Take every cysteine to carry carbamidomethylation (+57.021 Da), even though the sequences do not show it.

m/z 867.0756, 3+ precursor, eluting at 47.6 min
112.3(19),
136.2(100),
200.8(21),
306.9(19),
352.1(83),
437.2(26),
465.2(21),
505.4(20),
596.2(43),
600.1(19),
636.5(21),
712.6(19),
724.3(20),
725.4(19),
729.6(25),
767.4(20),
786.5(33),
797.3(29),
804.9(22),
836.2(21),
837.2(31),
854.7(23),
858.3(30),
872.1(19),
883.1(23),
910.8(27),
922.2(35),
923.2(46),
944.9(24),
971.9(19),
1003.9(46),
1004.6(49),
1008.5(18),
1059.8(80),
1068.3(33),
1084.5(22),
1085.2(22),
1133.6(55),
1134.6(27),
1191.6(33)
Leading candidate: GMYIQGEDIAQSDPDTHHVTSGLK, 90%
PTMs: none
Precursor error: +1.1 ppm
Explained intensity: 39%
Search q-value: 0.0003
Measured neutral mass: 2598.205 Da
Fragment assignments:
505.4	y5
1191.6	y11
596.2	y11++
797.3	y15++
910.8	y17++
1003.9	y19++
1068.3	y20++
712.6	y20+++
352.1	b3
465.2	b4
724.3	y7-NH3
437.2	a4
136.2	imm(Y)

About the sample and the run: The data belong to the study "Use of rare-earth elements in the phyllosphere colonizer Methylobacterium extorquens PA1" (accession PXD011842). The sample originates from Methylorubrum extorquens PA1. Sample conditions: strain: PA1; material: bacterial cells. The sample was digested using trypsin. The instrument in this experiment was Orbitrap Fusion; ions were fragmented by HCD. Fragment m/z values are accurate only to about 0.5.